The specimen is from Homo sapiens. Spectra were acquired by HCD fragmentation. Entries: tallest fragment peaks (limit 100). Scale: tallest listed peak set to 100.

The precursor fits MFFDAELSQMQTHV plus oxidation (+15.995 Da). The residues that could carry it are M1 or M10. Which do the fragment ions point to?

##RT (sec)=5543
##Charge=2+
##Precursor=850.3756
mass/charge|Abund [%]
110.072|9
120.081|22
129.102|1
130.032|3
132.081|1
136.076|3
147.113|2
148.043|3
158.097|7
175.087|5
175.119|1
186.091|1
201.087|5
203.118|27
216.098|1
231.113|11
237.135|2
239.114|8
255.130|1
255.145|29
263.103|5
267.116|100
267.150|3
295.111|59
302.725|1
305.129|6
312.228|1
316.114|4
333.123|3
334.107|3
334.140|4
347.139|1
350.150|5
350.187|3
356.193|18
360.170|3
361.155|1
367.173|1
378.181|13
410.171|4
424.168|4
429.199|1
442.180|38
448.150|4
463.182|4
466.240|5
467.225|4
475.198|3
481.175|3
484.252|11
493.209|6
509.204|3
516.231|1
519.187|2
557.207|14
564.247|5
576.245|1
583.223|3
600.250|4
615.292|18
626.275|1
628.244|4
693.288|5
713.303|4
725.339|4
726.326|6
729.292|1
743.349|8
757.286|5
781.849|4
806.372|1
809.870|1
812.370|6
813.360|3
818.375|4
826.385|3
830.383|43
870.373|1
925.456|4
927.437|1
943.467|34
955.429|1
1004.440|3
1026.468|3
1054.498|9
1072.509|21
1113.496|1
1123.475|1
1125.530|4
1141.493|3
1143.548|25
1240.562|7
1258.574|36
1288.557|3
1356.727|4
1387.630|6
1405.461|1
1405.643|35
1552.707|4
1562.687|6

Agreement with b2+ at 295.111, b3+ at 442.180 and y7+ at 830.383 is found for M1 but not for M10. It sits on M1: M[Oxidation]FFDAELSQMQTHV.

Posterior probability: 0.99
Peak assignments: 255.145 is y2+; 356.193 is y3+; 484.252 is y4+; 615.292 is y5+; 743.349 is y6+; 830.383 is y7+; 943.467 is y8+; 1072.509 is y9+; 1143.548 is y10+; 1258.574 is y11+; 1405.643 is y12+; 1552.707 is y13+; 295.111 is b2+; 442.180 is b3+; 557.207 is b4+; 628.244 is b5+; 757.286 is b6+; 870.373 is b7+; 237.135 is y2-H2O+; 466.240 is y4-H2O+; 467.225 is y4-NH3+; 725.339 is y6-H2O+; 726.326 is y6-NH3+; 812.370 is y7-H2O+; 813.360 is y7-NH3+; 925.456 is y8-H2O+; 1054.498 is y9-H2O+; 1125.530 is y10-H2O+; 1240.562 is y11-H2O+; 1387.630 is y12-H2O+; 231.113 is b2-CH4SO+; 378.181 is b3-CH4SO+; 424.168 is b3-H2O+; 493.209 is b4-CH4SO+; 564.247 is b5-CH4SO+; 693.288 is b6-CH4SO+; 806.372 is b7-CH4SO+; 267.116 is a2+; 600.250 is a5+; 729.292 is a6+; 818.375 is parent-CH4SO++; 201.087 is internal AE; 216.098 is internal SQ; 239.114 is internal TH; 263.103 is internal FD; 316.114 is internal DAE; 334.140 is internal FDA; 347.139 is internal SQM; 361.155 is internal MQT; 367.173 is internal QTH; 410.171 is internal FFD; 429.199 is internal DAEL; 463.182 is internal FDAE; 475.198 is internal SQMQ; 110.072 is immonium H; 120.081 is immonium F